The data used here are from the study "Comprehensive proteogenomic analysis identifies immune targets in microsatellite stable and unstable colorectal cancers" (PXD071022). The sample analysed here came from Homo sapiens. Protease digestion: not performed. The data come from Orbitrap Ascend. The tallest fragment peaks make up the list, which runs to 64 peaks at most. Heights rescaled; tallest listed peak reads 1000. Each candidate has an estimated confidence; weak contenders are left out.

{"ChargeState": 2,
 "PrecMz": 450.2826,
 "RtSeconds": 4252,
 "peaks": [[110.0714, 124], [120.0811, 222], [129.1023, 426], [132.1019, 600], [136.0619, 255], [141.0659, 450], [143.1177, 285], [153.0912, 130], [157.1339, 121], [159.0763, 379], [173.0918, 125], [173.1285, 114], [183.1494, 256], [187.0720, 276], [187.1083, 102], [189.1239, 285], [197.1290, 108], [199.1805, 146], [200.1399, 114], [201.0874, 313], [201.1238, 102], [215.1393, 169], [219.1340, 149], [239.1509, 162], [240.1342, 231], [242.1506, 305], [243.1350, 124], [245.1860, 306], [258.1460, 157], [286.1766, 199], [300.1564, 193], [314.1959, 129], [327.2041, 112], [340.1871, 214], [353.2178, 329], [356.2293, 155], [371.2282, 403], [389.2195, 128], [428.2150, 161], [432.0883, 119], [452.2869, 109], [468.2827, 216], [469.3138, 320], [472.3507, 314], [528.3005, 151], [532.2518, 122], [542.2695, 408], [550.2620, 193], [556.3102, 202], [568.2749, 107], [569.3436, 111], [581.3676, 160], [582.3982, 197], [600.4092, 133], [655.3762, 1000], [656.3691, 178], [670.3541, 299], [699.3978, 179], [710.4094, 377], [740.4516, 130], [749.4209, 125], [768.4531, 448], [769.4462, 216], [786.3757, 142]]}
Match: GELQKVLL
Match confidence: 50%
Not ruled out: GELQKVIL (50%)
These differ only by I and L, which have the same mass.
Neutral mass: 898.551 Da
Annotated peaks for the leading candidate: 132.1019 is y1 | 159.0763 is a2 | 187.0720 is b2 | 245.1860 is y2 | 300.1564 is b3 | 356.2293 is internal QKV | 428.2150 is b4 | 469.3138 is internal LQKV | 472.3507 is y4 | 556.3102 is b5 | 600.4092 is y5 | 655.3762 is b6
Another precursor seems to contribute: KEIPIEGL (2+, m/z 449.77): 189.1239 is y2 | 258.1460 is b2 | 371.2282 is b3 | 468.2827 is b4 | 528.3005 is y5 | 581.3676 is b5 | 710.4094 is b6